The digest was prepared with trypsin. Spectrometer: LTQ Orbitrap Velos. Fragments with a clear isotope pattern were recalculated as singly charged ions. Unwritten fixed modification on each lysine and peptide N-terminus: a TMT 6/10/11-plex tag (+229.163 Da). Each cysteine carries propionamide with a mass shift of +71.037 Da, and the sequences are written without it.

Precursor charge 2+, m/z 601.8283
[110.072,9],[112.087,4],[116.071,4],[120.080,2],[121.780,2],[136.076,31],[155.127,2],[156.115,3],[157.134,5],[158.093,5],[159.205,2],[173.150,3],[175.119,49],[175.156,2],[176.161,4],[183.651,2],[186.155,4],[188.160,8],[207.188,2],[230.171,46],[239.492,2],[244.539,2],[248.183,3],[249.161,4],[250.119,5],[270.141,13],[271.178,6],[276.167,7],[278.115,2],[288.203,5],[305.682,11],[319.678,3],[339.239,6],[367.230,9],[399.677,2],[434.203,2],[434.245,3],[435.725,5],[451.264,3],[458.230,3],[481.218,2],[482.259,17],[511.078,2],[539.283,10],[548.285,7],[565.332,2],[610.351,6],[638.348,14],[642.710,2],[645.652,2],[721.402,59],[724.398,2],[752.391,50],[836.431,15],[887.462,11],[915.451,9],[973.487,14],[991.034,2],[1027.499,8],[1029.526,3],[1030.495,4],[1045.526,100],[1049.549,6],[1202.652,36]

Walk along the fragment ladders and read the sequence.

Neutral mass 1201.642 Da (precursor m/z 601.8283, 2+).

For the y series, read from the C-terminus and start from water plus a proton (19.018):
y1 175.119: +156.101 = R
y2 288.203: +113.084 = L/I
y3 451.264: +163.061 = Y
y? 721.402: +270.138 = tentatively N + R, order unknown
y? 836.431: +115.029 = D
Spacing between the final y ion and MH+: 366.22 = H with the terminal +229.16

b series | from N-terminus | start H+ (1.007):
b1 367.230: +366.223 = H with the terminal +229.16
b2 482.259: +115.029 = D
b3 539.283: +57.024 = G
b4 638.348: +99.065 = V
b5 752.391: +114.043 = N
b6 915.451: +163.060 = Y
How far from the last b ion to MH+ minus water? 269.19 = tentatively L/I + R, order unknown

The spectrum is assigned to HDGVNYIR, calculated mass 1201.641 Da. The masses do not tell L from I, so that choice is not read from the ladders.

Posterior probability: 99%
Labelled peaks: 721.402 -> y6 | 752.391 -> b5 | 175.119 -> y1 | 230.171 -> cleaved tag | 1202.652 -> p | 136.076 -> imm. Y | 482.259 -> b2 | 836.431 -> y7 | 638.348 -> b4 | 887.462 -> a6 | 539.283 -> b3 | 367.230 -> b1 | 915.451 -> b6 | 110.072 -> imm. H | 548.285 -> y4-NH3 | 271.178 -> y2-NH3 | 339.239 -> a1 | 610.351 -> a4 | 158.093 -> y1-NH3 | 288.203 -> y2 | 250.119 -> int. NY-CO | 112.087 -> imm. R-NH3 | 458.230 -> b6++ | 434.245 -> y3-NH3 | 451.264 -> y3 | 319.678 -> b4++ | 278.115 -> int. NY | 434.203 -> int. GVNY | 724.398 -> a5